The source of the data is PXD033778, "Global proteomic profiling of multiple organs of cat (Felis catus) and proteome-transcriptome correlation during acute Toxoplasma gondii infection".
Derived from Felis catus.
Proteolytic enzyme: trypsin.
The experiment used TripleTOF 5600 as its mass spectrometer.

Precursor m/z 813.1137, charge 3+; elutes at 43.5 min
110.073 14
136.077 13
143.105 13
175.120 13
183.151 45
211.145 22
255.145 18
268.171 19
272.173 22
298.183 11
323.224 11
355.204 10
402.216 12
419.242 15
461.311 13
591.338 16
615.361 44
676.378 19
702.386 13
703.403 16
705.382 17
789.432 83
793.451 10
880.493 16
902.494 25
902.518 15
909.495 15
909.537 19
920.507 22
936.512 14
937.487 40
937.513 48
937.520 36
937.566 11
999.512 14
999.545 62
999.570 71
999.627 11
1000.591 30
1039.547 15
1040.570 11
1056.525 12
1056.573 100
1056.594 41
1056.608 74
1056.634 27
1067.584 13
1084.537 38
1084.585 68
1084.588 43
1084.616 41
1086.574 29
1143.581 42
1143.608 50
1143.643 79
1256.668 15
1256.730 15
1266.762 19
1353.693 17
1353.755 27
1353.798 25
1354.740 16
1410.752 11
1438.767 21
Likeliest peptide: [iTRAQ8plex]-RFGGASGFPLGSPLSSPVFPR
Reliability: 99%
Other candidates: -
Molecular formula: C106[13C]7H173N30[15N]O29; Precursor mass error: -1.1 ppm; Intensity explained: 38%; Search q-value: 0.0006; From protein: Desmin (DES, A0ABI7XZW9); Organism: Felis catus; Neutral mass: 2436.319 Da
Assigned peaks: y7 789.43 | y9 999.57 | b8 1084.59 | y11 1143.61 | b7 937.51 | y5 615.36 | a8 1056.59 | y10 1086.57 | y13 1353.76 | y2 272.17 | b7-NH3 920.51 | b12 1438.77 | b11^2 676.38 | y2-NH3 255.15 | b6 880.49 | y3 419.24 | y8 902.52 | b1 461.31 | y1 175.12 | y6 702.39 | y3-NH3 402.22 | b5 793.45